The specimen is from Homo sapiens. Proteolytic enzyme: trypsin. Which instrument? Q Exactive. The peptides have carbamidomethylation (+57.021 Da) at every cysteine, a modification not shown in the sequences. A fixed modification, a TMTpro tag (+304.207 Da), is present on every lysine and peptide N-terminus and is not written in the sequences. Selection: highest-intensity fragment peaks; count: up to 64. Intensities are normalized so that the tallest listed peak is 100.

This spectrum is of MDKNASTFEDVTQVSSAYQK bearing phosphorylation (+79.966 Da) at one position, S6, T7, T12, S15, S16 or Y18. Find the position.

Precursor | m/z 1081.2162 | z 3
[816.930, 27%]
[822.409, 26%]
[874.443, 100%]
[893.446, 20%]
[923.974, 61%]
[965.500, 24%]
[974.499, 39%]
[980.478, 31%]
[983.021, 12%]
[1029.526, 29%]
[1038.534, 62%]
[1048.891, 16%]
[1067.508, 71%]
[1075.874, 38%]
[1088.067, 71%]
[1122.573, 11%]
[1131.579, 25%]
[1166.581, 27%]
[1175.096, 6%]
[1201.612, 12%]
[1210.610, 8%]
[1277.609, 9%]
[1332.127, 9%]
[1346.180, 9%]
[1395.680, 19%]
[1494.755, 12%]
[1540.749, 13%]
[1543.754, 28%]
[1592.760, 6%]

A fit to y3 at 822.409, y4 at 893.446 and b17++ at 1210.610 is obtained with Y18 and not with S16. Looking at y3 at 822.409, y5 at 980.478 and b15++ at 1131.579, the match is with Y18, not with S15. Take b13++ at 1038.534, y6 at 1067.508 and b14++ at 1088.067: this evidence fits Y18 and not T12. The modification is placed on Y18, which gives MDKNASTFEDVTQVSSAY(+79.97)QK.

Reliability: 0.99
Peak assignments: b10++ at 874.44 | b14++ at 1088.07 | y6 at 1067.51 | b13++ at 1038.53 | b11++ at 923.97 | b12++ at 974.50 | y5 at 980.48 | b13-H2O++ at 1029.53 | b9++ at 816.93 | y7 at 1166.58 | y3 at 822.41 | b15++ at 1131.58 | b12-H2O++ at 965.50 | y4 at 893.45 | y9 at 1395.68 | b17-H2O++ at 1201.61 | y10 at 1494.76 | b15-H2O++ at 1122.57 | y8-NH3 at 1277.61 | b18++ at 1332.13 | y18++ at 1346.18 | b17++ at 1210.61 | y11-NH3 at 1592.76 | b16++ at 1175.10